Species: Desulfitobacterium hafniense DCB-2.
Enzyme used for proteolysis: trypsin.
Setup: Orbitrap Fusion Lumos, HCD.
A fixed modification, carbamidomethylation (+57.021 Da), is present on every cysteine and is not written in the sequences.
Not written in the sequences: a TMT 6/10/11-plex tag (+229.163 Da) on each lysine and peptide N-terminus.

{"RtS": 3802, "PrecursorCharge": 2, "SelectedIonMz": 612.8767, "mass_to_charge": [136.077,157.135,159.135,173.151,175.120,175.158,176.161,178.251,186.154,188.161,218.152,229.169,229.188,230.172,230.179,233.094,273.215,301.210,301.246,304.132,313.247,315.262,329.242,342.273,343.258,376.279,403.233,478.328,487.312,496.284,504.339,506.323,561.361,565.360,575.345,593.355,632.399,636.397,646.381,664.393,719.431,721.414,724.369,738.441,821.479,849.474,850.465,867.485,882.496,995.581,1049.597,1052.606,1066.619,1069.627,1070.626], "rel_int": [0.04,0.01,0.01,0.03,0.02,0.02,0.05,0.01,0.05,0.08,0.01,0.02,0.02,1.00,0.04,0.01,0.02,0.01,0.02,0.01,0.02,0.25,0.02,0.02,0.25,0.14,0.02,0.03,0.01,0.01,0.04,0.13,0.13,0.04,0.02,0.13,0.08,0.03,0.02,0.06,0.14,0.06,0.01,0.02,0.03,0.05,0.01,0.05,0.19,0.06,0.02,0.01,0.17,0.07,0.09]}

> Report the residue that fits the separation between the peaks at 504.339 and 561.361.
Between the peaks lies a gap of 57.022, matching glycine (G), for which the residue mass is 57.021.

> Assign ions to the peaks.
136.077 is imm(Y), 230.172 is tag ion, 315.262 is a(1), 343.258 is b(1), 376.279 is y(1), 478.328 is a(2), 487.312 is y(2)-NH3, 504.339 is y(2), 506.323 is b(2), 561.361 is y(3), 565.360 is a(3), 575.345 is b(3)-H2O, 593.355 is b(3), 632.399 is y(4), 636.397 is a(4), 646.381 is b(4)-H2O, 664.393 is b(4), 719.431 is y(5), 721.414 is b(5), 821.479 is a(6), 849.474 is b(6), 882.496 is y(6)

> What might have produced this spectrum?
1. IYSAGQK 99%

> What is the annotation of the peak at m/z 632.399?
The identity of the m/z 632.399 peak is y(4): the last 4 residues (AGQK), charge 1+.